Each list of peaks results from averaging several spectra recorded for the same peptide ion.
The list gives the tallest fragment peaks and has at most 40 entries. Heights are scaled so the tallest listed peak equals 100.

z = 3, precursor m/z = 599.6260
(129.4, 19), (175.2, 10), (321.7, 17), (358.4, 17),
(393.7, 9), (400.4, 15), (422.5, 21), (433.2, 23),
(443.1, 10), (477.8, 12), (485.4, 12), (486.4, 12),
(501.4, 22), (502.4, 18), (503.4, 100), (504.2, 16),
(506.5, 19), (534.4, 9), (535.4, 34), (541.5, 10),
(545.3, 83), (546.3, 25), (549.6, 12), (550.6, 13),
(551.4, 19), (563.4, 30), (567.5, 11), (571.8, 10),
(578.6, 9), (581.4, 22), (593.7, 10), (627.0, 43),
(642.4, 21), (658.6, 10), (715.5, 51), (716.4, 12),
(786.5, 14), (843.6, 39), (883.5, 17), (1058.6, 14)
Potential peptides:
#1 RADSDPPSGAGAGGSRPNK	99%
Chemical formula: C71H117N27O28; Share of listed intensity explained: 51%; Backbone bonds with an ion: 8 of 18
Fragment matches: 321.7 -> b6^2; 358.4 -> y3 or y7^2; 422.5 -> y9^2; 433.2 -> b9-18^2; 486.4 -> y11^2; 506.5 -> b11^2; 545.3 -> b5; 546.3 -> b5 isotope; 578.6 -> y13^2; 593.7 -> precursor-18^3; 627.0 -> y14^2; 642.4 -> b6 or b15^2; 715.5 -> y7; 716.4 -> y7 isotope; 786.5 -> y8; 843.6 -> y9; 883.5 -> b9; 1058.6 -> y12

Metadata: The sample was taken from Zea mays. How were the ions fragmented? By HCD. Expect fragment mass errors of up to 0.5 m/z.